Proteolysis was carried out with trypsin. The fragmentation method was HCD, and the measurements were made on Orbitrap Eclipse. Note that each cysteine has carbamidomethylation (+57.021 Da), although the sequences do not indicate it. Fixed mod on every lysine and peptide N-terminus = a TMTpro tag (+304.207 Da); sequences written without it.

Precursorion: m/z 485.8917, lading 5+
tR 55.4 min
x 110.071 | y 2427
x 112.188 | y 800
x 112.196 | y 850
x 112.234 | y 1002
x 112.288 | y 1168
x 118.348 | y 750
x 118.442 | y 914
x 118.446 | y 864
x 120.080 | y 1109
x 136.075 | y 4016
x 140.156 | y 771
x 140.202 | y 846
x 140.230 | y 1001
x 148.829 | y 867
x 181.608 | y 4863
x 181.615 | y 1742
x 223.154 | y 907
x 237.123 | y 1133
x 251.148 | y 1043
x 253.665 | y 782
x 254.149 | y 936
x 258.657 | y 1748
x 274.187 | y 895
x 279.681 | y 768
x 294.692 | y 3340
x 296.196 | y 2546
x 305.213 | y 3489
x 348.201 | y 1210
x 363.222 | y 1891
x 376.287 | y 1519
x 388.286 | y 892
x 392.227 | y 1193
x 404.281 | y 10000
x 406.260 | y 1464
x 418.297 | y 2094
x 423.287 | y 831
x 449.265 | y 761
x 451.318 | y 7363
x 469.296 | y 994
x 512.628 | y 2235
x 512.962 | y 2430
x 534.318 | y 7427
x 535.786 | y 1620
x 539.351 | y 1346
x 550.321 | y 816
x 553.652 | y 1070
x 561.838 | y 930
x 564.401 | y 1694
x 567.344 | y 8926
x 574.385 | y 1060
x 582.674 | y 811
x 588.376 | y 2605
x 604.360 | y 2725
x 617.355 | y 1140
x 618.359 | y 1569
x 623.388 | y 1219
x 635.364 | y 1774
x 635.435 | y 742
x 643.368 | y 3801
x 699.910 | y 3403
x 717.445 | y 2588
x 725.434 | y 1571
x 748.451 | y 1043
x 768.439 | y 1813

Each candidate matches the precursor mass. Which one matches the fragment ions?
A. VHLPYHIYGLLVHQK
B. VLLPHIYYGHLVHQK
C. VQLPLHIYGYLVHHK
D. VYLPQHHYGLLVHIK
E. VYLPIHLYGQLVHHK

Select E (VYLPIHLYGQLVHHK). Matched b and y ions by option: 2 for A, 4 for B, 7 for C, 7 for D and 15 for E.

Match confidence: almost certain, 99%
Assigned peaks: Imm-H at 110.071 | Imm-Y at 136.075 | int. IH-CO at 223.154 | int. IH at 251.148 | y2^2 at 294.692 | intact tag at 305.213 | int. PIH at 348.201 | y3^2 at 363.222 | a1 at 376.287 | b1 at 404.281 | y1 at 451.318 | y5^2 at 469.296 | y10^3 at 512.628 | y10^3+i at 512.962 | a2 at 539.351 | y11^3 at 550.321 | y7^2 at 561.838 | b2 at 567.344 | y12^3 at 582.674 | y2 at 588.376 | y8^2 at 643.368 | y9^2 at 699.910 | y3 at 725.434 | y10^2 at 768.439